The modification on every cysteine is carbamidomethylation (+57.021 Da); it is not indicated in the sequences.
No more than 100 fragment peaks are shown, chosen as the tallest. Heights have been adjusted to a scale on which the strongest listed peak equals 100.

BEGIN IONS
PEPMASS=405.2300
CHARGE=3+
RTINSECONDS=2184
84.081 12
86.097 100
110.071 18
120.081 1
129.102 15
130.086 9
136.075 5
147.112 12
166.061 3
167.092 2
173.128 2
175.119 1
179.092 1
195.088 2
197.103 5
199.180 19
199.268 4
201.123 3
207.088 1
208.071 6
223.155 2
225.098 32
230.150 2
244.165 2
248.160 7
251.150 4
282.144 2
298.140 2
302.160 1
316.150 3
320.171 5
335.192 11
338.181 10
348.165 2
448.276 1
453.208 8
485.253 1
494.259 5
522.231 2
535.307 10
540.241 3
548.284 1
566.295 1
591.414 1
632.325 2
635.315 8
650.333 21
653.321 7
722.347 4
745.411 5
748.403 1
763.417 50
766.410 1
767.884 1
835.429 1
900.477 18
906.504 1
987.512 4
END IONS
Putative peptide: LISHLDSLSTK
Match confidence: near certain
Modifications: none | Monoisotopic mass: 1212.6714 Da | Precursor mass error: -2.7 ppm | Bonds covered: 9 of 10 | Stretches of unproven order: none
What each peak is: 84.08 is imm. K-NH3, 86.10 is imm. L/I, 110.07 is imm. H, 129.10 is y1-H2O+, 130.09 is y1-NH3+, 147.11 is y1+, 173.13 is int(IS-CO), 197.10 is int(SH-CO), 199.18 is a2+, 201.12 is int(IS), 207.09 is int(SH-H2O), 223.16 is int(HL-CO), 225.10 is int(SH), 230.15 is y2-H2O+, 248.16 is y2+, 251.15 is int(HL), 298.14 is int(LDS-H2O), 316.15 is int(LDS), 320.17 is int(ISH-H2O), 335.19 is y3+, 338.18 is int(ISH), 448.28 is y4+, 453.21 is int(SHLD), 485.25 is y9-H2O++, 494.26 is y9++, 535.31 is y5+, 632.33 is y6-H2O+, 650.33 is y6+, 745.41 is y7-H2O+, 748.40 is b7-H2O+, 763.42 is y7+, 766.41 is b7+, 900.48 is y8+, 987.51 is y9+

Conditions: Sample organism: Schistosoma mansoni. Dissected worm fragments were sonicated, denatured with RapiGest, reduced, alkylated and trypsin-digested; 700 ng of peptides per run were separated over a 90 min gradient on a Q Exactive HF in positive mode with Top16 DDA. Experimental condition: material: esophageal fragment of adult worm; time: adult, 45 days after mouse infection. Cleaved with trypsin. Run on Q Exactive HF.